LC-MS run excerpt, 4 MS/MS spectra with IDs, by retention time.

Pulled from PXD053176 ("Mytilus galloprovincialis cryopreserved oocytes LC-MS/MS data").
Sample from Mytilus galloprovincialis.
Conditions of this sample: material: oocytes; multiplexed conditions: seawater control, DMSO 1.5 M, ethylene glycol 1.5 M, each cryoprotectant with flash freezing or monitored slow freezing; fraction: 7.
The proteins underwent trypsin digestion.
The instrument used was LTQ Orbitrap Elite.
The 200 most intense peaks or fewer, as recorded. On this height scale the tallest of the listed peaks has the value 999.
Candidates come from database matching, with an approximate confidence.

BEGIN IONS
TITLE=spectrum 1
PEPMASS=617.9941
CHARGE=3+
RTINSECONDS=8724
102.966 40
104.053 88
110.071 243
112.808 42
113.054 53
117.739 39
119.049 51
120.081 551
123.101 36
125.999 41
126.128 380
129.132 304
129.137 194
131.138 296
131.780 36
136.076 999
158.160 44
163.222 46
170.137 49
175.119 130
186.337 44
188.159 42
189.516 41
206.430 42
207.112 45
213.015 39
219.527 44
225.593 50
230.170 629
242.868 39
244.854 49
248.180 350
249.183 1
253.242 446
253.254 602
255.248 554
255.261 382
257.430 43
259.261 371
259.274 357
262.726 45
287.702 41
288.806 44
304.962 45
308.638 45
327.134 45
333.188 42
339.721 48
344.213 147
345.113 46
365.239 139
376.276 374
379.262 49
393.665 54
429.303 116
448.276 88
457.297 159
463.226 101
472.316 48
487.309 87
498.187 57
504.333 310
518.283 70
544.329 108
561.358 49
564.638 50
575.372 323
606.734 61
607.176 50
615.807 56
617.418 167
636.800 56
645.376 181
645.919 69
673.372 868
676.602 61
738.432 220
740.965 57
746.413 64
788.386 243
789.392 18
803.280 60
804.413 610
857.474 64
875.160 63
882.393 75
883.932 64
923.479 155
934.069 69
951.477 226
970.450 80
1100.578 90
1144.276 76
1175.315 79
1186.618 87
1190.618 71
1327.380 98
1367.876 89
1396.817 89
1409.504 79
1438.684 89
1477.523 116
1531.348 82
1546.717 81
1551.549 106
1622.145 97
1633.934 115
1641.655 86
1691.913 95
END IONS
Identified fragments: 376.276 is y1 +K(+229.16) | 504.333 is y2 +Q | 575.372 is y3 +A | 738.432 is y4 +Y | 344.213 is b1 +(+229.16)-N | 457.297 is b2 +I | 544.329 is b3 +S | 673.372 is b4 +E | 804.413 is b5 +M | 951.477 is b6 +F | 487.309 is y2-NH3 | 429.303 is a2 | 645.376 is a4 | 923.479 is a6 | 104.053 is imm M | 120.081 is imm F | 136.076 is imm Y | 230.170 is whole tag | 126.128 is tag reporter | 129.132 is tag reporter | 129.137 is tag reporter | 131.138 is tag reporter
Top candidate: (+229.16)-NISEMFYYAQK(+229.16), very strong
Molecular formula: C80[13C]8H132N16[15N]2O23S; Precursor mass error: -2.0 ppm; Explained intensity: 46%; Backbone bonds with an ion: 10 of 10; Taxon: Mytilus galloprovincialis

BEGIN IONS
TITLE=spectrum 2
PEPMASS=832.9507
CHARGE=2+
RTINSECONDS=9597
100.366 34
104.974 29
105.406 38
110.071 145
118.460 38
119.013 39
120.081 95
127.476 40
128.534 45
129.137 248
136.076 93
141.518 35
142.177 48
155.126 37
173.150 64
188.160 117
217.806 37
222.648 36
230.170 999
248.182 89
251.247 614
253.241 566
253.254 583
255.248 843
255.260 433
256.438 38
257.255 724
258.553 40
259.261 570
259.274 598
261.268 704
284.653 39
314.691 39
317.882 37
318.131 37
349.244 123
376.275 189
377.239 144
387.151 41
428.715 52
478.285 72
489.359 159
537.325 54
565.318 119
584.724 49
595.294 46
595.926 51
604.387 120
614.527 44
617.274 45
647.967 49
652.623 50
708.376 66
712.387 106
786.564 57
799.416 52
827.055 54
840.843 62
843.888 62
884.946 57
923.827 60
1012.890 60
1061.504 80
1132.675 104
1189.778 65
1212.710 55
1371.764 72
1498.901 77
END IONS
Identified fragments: 376.275 is y1 +K(+229.16) | 489.359 is y2 +L | 604.387 is y3 +D | 377.239 is b1 +(+229.16)-F | 478.285 is b2 +T | 565.318 is b3 +S | 712.387 is b4 +F | 799.416 is b5 +S | 1061.504 is b7 +FD | 349.244 is a1 | 537.325 is a3 | 120.081 is imm F | 230.170 is whole tag | 129.137 is tag reporter
Top candidate: (+229.16)-FTSFSFDDLK(+229.16), strong
Molecular formula: C73[13C]8H119N13[15N]2O22; Precursor mass error: +0.3 ppm; Explained intensity: 24%; Backbone bonds with an ion: 8 of 9; Taxon: Mytilus galloprovincialis

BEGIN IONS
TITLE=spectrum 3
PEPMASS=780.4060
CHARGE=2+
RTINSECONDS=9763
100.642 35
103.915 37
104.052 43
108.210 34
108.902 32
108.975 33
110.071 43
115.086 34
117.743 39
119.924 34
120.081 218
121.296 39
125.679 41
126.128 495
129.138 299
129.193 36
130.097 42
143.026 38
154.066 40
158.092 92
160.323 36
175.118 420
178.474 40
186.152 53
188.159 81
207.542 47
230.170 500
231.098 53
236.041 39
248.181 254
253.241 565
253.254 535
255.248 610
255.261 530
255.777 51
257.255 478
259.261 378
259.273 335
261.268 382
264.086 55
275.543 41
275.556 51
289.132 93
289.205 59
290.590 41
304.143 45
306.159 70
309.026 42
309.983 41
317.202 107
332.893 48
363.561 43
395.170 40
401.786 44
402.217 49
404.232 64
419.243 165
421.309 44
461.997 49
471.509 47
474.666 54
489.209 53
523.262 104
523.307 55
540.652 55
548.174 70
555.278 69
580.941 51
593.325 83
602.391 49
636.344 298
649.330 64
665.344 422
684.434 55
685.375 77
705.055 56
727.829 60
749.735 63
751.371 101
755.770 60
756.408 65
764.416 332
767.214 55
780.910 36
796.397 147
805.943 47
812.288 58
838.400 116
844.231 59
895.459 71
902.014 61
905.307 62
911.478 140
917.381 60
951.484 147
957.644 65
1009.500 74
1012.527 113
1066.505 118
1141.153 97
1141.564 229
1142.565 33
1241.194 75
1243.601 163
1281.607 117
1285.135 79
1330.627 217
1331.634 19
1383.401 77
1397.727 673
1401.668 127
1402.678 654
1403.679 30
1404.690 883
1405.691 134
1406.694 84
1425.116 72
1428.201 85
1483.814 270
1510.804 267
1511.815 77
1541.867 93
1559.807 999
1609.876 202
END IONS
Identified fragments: 175.118 is y1 +R | 306.159 is y2 +M | 419.243 is y3 +L | 649.330 is y5 +TE | 796.397 is y6 +F | 895.459 is y7 +V | 1009.500 is y8 +N | 1243.601 is y10 +SF | 317.202 is b1 +(+229.16)-S | 404.232 is b2 +S | 665.344 is b4 +FN | 764.416 is b5 +V | 911.478 is b6 +F | 1012.527 is b7 +T | 1141.564 is b8 +E | 158.092 is y1-NH3 | 289.132 is y2-NH3 | 402.217 is y3-NH3 | 289.205 is a1 | 523.307 is a3 | 1559.807 is prec | 104.052 is imm M | 120.081 is imm F | 230.170 is whole tag | 126.128 is tag reporter | 129.138 is tag reporter | 1142.565 is b8 isotope
Top candidate: (+229.16)-SSFNVFTELMR, very strong
Molecular formula: C67[13C]4H111N16[15N]O20S; Precursor mass error: -2.7 ppm; Explained intensity: 31%; Backbone bonds with an ion: 10 of 10; Taxon: Mytilus galloprovincialis

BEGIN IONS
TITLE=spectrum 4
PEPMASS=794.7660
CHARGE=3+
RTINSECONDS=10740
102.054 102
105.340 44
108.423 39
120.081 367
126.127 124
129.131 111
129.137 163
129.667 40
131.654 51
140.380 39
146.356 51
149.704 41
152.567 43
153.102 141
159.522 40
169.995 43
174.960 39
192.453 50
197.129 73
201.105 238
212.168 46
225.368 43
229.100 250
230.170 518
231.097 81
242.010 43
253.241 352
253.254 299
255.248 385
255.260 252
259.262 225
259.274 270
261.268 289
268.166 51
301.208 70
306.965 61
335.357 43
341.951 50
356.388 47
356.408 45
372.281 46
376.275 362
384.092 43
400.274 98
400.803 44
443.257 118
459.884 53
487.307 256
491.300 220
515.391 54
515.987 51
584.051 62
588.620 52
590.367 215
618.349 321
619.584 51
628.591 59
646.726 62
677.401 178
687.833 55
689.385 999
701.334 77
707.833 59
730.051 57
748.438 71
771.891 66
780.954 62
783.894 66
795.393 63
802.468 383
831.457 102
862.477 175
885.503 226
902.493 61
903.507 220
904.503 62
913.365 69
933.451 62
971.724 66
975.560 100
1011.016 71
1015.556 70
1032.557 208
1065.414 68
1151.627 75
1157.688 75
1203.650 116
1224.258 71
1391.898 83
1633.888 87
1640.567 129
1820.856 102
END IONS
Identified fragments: 376.275 is y1 +K(+229.16) | 491.300 is y2 +D | 590.367 is y3 +V | 677.401 is y4 +S | 748.438 is y5 +A | 862.477 is y6 +N | 975.560 is y7 +L | 1203.650 is y9 +PM | 301.208 is b1 +(+229.16)-A | 400.274 is b2 +V | 487.307 is b3 +S | 618.349 is b4 +M | 689.385 is b5 +A | 802.468 is b6 +L | 903.507 is b7 +T | 1032.557 is b8 +E | 885.503 is b7-H2O | 372.281 is a2 | 201.105 is int. PM-CO | 229.100 is int. PM | 231.097 is int. TE | 102.054 is imm E | 120.081 is imm F | 230.170 is whole tag | 126.127 is tag reporter | 129.131 is tag reporter | 129.137 is tag reporter | 904.503 is b7 isotope
Top candidate: (+229.16)-AVSMALTEFPMLNASVDK(+229.16), very strong
Molecular formula: C100[13C]8H178N22[15N]2O31S2; Precursor mass error: +0.9 ppm; Explained intensity: 53%; Backbone bonds with an ion: 16 of 17; Taxon: Mytilus galloprovincialis